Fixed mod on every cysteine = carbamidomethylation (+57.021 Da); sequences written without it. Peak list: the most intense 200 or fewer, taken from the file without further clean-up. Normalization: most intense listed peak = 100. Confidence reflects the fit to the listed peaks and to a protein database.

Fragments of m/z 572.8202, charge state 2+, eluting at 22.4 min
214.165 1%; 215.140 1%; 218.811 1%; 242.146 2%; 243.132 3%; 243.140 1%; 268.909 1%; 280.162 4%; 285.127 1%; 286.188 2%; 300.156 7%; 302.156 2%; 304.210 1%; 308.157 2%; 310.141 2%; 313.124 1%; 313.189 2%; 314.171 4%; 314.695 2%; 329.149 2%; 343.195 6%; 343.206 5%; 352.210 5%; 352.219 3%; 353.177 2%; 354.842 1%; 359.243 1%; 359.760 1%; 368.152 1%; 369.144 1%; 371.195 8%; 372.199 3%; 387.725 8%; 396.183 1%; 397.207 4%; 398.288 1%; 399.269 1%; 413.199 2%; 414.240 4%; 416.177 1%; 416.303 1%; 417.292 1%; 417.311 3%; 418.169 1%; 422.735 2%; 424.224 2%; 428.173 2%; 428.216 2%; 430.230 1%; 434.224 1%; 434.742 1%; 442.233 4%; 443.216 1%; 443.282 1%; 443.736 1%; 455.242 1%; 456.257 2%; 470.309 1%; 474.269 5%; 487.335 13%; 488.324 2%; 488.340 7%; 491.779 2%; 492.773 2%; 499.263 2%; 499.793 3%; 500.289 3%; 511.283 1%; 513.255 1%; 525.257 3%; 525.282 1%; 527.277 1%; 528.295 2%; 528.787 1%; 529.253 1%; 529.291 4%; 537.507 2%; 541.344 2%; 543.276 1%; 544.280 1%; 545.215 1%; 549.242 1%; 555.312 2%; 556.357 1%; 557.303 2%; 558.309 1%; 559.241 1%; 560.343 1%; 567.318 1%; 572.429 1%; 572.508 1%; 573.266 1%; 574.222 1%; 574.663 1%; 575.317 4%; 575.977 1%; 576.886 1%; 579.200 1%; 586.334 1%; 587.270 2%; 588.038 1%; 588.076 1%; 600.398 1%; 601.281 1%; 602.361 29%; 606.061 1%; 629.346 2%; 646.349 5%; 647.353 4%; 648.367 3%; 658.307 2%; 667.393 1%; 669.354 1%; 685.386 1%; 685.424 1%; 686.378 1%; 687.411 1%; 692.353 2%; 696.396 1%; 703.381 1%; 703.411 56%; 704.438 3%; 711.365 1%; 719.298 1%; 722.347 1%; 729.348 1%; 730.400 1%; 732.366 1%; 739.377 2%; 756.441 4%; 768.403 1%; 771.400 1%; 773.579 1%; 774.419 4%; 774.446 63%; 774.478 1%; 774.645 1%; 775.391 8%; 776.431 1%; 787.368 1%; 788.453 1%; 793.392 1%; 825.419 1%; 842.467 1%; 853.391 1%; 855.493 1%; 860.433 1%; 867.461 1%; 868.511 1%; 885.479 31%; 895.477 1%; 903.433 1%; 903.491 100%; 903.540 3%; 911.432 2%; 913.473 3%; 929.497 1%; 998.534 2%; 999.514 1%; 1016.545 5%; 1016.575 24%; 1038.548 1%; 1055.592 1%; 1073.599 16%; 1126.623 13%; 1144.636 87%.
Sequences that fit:
* AGIEATDALRK 0.99
Modified residues: none; Formula: C48H85N15O17; Precursor error: +0.9 ppm; Cleavages seen: 9 of 10; Protein: Acetyl-coenzyme A synthetase (acsA, Q9A2I0); Position in protein: 566-576; Protein's organism: Caulobacter vibrioides
Identified fragments: 215.140 internal IE-28; 242.146 b3; 243.132 internal IE; 286.188 y2-17; 300.156 internal GIE; 314.171 internal IEA; 343.206 y6-18^2; 352.210 y6^2; 353.177 b4-18; 371.195 b4; 372.199 b4 M+1; 387.725 y7^2; 398.288 y3-18; 399.269 y3-17; 416.303 y3; 424.224 b5-18; 442.233 b5; 443.736 y8-17^2; 456.257 internal DALR; 470.309 y4-17; 487.335 y4; 488.340 y4 M+1; 499.793 y9-18^2; 500.289 y9-18^2 M+1; 528.295 y10-18^2; 528.787 y10-17^2; 543.276 b6; 602.361 y5; 658.307 b7; 686.378 y6-17; 703.411 y6; 729.348 b8; 756.441 y7-18; 774.446 y7; 885.479 y8-18; 903.491 y8; 998.534 b10; 1016.575 y9; 1055.592 y10-18; 1073.599 y10; 1144.636 precursor

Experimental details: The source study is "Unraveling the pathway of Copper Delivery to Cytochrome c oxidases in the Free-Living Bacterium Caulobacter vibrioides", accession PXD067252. The sample originates from Caulobacter vibrioides NA1000. Proteins were proteolysed with trypsin. Mass spectrometer used: timsTOF Pro.